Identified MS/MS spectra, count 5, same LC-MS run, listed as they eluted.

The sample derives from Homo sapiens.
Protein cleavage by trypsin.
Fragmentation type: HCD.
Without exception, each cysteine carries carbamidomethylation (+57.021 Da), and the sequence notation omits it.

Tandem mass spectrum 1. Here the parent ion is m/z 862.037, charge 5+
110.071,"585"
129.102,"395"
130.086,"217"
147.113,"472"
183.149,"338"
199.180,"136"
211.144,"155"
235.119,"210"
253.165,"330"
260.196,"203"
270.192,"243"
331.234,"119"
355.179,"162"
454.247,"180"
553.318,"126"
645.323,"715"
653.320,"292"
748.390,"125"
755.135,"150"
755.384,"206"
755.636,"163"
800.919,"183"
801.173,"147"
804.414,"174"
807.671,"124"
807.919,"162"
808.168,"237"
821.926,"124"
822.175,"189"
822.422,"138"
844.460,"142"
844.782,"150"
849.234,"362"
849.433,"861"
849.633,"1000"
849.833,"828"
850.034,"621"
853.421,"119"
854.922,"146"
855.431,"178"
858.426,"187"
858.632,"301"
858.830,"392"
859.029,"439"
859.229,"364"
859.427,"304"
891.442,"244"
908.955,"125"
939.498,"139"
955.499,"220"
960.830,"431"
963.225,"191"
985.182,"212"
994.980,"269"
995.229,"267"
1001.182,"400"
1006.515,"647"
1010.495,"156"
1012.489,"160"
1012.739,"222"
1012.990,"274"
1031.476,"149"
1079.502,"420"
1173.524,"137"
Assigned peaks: y1 at 147.113 | y2 at 260.196 | y3 at 331.234 | y7 at 804.414 | y8 at 891.442 | y10 at 1079.502 | y12++ at 645.323 | b2 at 270.192 | b24+++ at 960.830 | b25+++ at 1006.515 | y1-H2O at 129.102 | y1-NH3 at 130.086 | b2-NH3 at 253.165 | precursor-CH4SO^5 at 849.234 | precursor-H2O^5 at 858.426 | precursor-NH3^5 at 858.632 | H immonium at 110.071 | precursor-CH4SO^5 M+1 at 849.433 | precursor-CH4SO^5 M+2 at 849.633 | precursor-CH4SO^5 M+3 at 849.833 | precursor-NH3^5 M+1 at 858.830 | precursor-NH3^5 M+2 at 859.029 | precursor-NH3^5 M+3 at 859.229
Candidate: LRPHYPLM(+15.99)PTRPVPSYIQRPDYADHPLGMSESEQALK [probable]
Modifications: oxidation on M8; Theoretical neutral mass: 4305.1463 Da; Intensity explained: 55%; Bond coverage: 9 of 36; Measured neutral mass: 4305.149 Da

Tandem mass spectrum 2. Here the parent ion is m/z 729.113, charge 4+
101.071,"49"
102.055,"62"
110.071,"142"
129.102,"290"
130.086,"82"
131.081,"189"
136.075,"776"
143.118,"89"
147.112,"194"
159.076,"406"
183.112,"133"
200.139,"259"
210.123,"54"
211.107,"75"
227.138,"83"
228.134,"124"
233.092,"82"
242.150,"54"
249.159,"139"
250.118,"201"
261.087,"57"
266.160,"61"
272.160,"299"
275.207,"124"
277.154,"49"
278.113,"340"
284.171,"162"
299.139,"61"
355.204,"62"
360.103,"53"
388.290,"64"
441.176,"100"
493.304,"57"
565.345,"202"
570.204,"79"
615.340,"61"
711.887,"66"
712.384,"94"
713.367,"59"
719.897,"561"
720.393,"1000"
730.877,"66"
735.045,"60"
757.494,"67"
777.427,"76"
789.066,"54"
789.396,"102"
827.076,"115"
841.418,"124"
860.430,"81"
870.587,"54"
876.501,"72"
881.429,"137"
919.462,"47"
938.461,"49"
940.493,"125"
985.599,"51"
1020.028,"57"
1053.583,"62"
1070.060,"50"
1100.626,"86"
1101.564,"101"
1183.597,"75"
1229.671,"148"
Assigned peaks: y1 at 147.112 | y2 at 284.171 | y3 at 355.204 | y5 at 565.345 | y6 at 712.384 | y7 at 841.418 | y8 at 940.493 | y9 at 1053.583 | y17++ at 1020.028 | y18++ at 1101.564 | y19+++ at 789.066 | y20+++ at 827.076 | y21+++ at 881.429 | b2 at 159.076 | b3 at 272.160 | y1-H2O at 129.102 | y1-NH3 at 130.086 | y2-H2O at 266.160 | y7-CH4SO at 777.427 | a2 at 131.081 | int DDE at 360.103 | int YNY at 441.176 | Q immonium at 101.071 | E immonium at 102.055 | H immonium at 110.071 | Y immonium at 136.075 | y19+++ M+1 at 789.396
Candidate: TGLYNYYDDEKEKLQIVEM(+15.99)PLAHK [secure]
Modifications: oxidation on M19; Theoretical neutral mass: 2912.4266 Da; Intensity explained: 47%; Bond coverage: 14 of 23; Measured neutral mass: 2912.423 Da

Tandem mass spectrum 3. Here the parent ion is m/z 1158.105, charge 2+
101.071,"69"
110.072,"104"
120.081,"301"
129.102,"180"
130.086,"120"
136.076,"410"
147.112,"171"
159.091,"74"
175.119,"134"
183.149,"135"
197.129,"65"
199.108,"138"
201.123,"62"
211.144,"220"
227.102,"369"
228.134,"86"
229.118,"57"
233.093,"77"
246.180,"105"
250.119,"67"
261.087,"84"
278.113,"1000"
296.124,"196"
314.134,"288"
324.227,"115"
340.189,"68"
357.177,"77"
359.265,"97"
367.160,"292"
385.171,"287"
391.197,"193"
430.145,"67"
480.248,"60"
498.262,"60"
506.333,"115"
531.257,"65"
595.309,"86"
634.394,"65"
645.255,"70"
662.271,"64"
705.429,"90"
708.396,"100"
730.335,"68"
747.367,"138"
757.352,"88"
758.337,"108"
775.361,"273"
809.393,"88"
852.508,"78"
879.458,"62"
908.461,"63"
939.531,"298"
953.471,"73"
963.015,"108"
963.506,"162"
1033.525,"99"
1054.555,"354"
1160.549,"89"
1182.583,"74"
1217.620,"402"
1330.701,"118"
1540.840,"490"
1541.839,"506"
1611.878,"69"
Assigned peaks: y1 at 147.112 | y2 at 246.180 | y3 at 359.265 | y4 at 506.333 | y5 at 634.394 | y6 at 705.429 | y8 at 939.531 | y9 at 1054.555 | y10 at 1217.620 | y11 at 1330.701 | y13 at 1540.840 | y14 at 1611.878 | b2 at 278.113 | b3 at 391.197 | b7 at 775.361 | y1-H2O at 129.102 | y1-NH3 at 130.086 | b2-NH3 at 261.087 | b7-H2O at 757.352 | b7-NH3 at 758.337 | a2 at 250.119 | a7 at 747.367 | int LP-CO at 183.149 | int PE-CO at 199.108 | int LP at 211.144 | int PE at 227.102 | int NL at 228.134 | int PES-H2O at 296.124 | int PES at 314.134 | int PLI at 324.227 | int LPE at 340.189 | int PESA at 385.171 | int PESAPL at 595.309 | Q immonium at 101.071 | F immonium at 120.081 | Y immonium at 136.076 | y13 M+1 at 1541.839
Candidate: YNLPESAPLIYN(+0.98)SFAQFLVK [secure]
Modifications: deamidation on N12; Theoretical neutral mass: 2314.1885 Da; Intensity explained: 77%; Bond coverage: 14 of 19; Measured neutral mass: 2314.195 Da

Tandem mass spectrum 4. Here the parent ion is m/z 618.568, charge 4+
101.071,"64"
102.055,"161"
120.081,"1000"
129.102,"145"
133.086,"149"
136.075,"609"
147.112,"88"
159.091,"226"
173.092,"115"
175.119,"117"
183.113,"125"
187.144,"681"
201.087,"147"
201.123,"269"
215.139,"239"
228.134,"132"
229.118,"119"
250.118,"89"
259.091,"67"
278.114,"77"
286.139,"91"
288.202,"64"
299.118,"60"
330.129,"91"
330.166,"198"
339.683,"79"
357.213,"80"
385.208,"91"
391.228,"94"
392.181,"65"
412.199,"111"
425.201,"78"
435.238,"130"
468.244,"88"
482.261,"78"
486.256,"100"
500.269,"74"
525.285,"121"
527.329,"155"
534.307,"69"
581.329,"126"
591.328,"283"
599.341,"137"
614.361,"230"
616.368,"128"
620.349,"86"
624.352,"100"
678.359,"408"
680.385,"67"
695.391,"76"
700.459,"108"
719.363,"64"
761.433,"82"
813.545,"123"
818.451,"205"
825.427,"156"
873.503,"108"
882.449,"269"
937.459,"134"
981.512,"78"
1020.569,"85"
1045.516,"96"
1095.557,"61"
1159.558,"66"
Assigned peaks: y1 at 175.119 | y2 at 288.202 | y3 at 435.238 | y4 at 534.307 | y5 at 591.328 | y6 at 678.359 | y6++ at 339.683 | y7 at 825.427 | y8 at 882.449 | y9 at 1045.516 | y10 at 1159.558 | b2 at 215.139 | b3 at 330.166 | b5 at 500.269 | b6 at 599.341 | y5-CH4SO at 527.329 | y6-CH4SO at 614.361 | y7-CH4SO at 761.433 | y8-CH4SO at 818.451 | y9-CH4SO at 981.512 | y10-CH4SO at 1095.557 | b5-H2O at 482.261 | b6-H2O at 581.329 | a2 at 187.144 | int TA at 173.092 | int VT-H2O at 183.113 | int AE at 201.087 | int VT at 201.123 | int LN at 228.134 | int ID at 229.118 | int NY-CO at 250.118 | int EE at 259.091 | int NY at 278.114 | int DIG at 286.139 | int AEE at 330.129 | int GVVT at 357.213 | int DIGV at 385.208 | E immonium at 102.055 | F immonium at 120.081 | Y immonium at 136.075
Candidate: TIDIGVVTAEEALNYGFSGVM(+15.99)LR [secure]
Modifications: oxidation on M21; Theoretical neutral mass: 2470.2414 Da; Intensity explained: 75%; Bond coverage: 14 of 22; Measured neutral mass: 2470.243 Da

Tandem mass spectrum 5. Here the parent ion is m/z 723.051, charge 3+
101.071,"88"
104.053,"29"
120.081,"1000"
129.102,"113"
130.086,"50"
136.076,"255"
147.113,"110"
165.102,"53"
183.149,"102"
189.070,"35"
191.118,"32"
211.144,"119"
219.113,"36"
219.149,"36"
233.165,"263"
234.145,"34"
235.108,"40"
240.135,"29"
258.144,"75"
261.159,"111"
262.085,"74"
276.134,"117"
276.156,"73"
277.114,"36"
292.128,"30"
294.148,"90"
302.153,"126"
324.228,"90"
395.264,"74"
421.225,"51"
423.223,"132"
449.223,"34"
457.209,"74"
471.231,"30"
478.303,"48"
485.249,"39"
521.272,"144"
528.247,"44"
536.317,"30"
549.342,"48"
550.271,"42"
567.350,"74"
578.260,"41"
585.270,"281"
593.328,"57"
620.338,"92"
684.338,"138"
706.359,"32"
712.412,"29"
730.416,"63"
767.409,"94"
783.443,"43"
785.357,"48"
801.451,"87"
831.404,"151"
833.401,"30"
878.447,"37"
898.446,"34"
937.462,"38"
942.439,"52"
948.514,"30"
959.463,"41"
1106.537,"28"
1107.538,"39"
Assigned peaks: y1 at 147.113 | y2 at 294.148 | y3 at 457.209 | y4 at 528.247 | y5 at 585.270 | y6 at 684.338 | y7 at 831.404 | y8 at 959.463 | y9 at 1106.537 | b2 at 261.159 | y1-H2O at 129.102 | y1-NH3 at 130.086 | y5-CH4SO at 521.272 | y6-CH4SO at 620.338 | y7-CH4SO at 767.409 | y8-NH3 at 942.439 | a2 at 233.165 | int PL-CO at 183.149 | int AF-CO at 191.118 | int PL at 211.144 | int AF at 219.113 | int AY at 235.108 | int FQ at 276.134 | int GAY at 292.128 | int PLL at 324.228 | int PLLA at 395.264 | int PLLATA at 567.350 | Q immonium at 101.071 | M immonium at 104.053 | F immonium at 120.081 | Y immonium at 136.076 | y9 M+1 at 1107.538
Candidate: LFPLLATAYAFQFVGAYM(+15.99)K [secure]
Modifications: oxidation on M18; Theoretical neutral mass: 2166.1224 Da; Intensity explained: 71%; Bond coverage: 10 of 18; Measured neutral mass: 2166.131 Da